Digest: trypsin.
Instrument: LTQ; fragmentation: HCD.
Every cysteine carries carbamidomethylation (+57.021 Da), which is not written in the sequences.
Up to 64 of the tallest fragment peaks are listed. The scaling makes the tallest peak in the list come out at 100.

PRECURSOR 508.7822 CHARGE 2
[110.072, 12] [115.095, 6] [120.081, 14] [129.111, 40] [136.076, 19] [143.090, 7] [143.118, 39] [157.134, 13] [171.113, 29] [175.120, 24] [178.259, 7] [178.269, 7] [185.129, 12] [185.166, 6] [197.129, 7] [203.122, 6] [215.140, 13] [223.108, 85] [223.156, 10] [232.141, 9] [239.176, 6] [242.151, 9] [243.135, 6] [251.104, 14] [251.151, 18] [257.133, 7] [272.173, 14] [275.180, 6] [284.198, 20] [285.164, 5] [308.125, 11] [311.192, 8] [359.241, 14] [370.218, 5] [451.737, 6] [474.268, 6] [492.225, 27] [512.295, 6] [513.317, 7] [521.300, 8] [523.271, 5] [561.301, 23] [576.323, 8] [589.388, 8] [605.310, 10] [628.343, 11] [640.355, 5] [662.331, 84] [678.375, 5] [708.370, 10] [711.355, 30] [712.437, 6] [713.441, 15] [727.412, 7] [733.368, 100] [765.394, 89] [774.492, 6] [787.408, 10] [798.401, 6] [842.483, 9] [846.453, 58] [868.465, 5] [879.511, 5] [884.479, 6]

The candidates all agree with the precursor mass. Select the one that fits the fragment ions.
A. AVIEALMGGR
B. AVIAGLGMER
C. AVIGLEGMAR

It is B, AVIAGLGMER. Count the b and y ions that match: 6 for A, 8 for B and 6 for C.

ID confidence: confident
Ion assignments:
a2 143.118
b2 171.113
y1 175.120
internal IAG 242.151
b3 284.198
y4 492.225
y5 605.310
y6 662.331
y7 733.368
y8 846.453